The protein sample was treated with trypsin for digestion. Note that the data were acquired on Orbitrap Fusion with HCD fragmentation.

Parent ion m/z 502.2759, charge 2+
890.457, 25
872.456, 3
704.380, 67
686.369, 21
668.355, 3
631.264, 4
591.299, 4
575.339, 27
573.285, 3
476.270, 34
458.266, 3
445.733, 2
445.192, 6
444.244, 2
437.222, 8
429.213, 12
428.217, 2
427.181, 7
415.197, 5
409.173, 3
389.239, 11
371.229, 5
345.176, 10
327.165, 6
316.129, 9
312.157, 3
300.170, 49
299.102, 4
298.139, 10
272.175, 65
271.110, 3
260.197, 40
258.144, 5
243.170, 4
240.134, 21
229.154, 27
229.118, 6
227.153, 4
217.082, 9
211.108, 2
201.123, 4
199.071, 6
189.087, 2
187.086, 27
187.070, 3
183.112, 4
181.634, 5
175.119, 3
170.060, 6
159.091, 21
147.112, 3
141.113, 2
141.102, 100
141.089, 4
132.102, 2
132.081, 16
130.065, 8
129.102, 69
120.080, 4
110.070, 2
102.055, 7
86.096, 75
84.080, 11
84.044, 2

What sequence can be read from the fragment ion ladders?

Converting the precursor at m/z 502.2759 (2+) to neutral mass gives 1002.537 Da.

y series, read from the C-terminus, beginning at water plus a proton (19.018):
y1 132.102: +113.084 = L/I
y2 260.197: +128.095 = K
y3 389.239: +129.042 = E
y4 476.270: +87.031 = S
y5 575.339: +99.069 = V
y6 704.380: +129.041 = E
y7 890.457: +186.077 = W
What is left from the last y ion to MH+: 113.09 = L/I

b ladder from the N-terminus, baseline proton = 1.007:
b2 300.170: +299.163 = maybe L/I + W; order not shown
b3 429.213: +129.043 = E
b 872.456: +443.243 = a gap (residues unknown)
The gap from the last b ion to the whole peptide (MH+, less water) is 113.08, which corresponds to L/I

Match = LWEVSEKL, mass (calc.) = 1002.539 Da. The steps do not tell L from I, so the letters chosen there are not shown by the ladders.

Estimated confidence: almost certain, 99%
What each peak is: 84.044 is immonium E-H2O, 84.080 is immonium K-NH3, 86.096 is immonium L/I, 102.055 is immonium E, 132.102 is y1, 159.091 is immonium W, 189.087 is internal SE-CO, 199.071 is internal SE-H2O, 201.123 is internal EV-CO, 211.108 is internal EV-H2O, 217.082 is internal SE, 229.118 is internal EV, 240.134 is internal EK-H2O, 243.170 is y2-NH3, 258.144 is internal EK, 260.197 is y2, 272.175 is a2, 300.170 is b2, 316.129 is internal WE, 327.165 is internal SEK-H2O, 345.176 is internal SEK, 371.229 is y3-H2O, 389.239 is y3, 415.197 is internal WEV, 428.217 is b7-NH3++, 429.213 is b3, 437.222 is y7-NH3++, 444.244 is internal VSEK, 445.192 is internal EVSE, 445.733 is y7++, 476.270 is y4, 575.339 is y5, 686.369 is y6-H2O, 704.380 is y6, 872.456 is b7, 890.457 is y7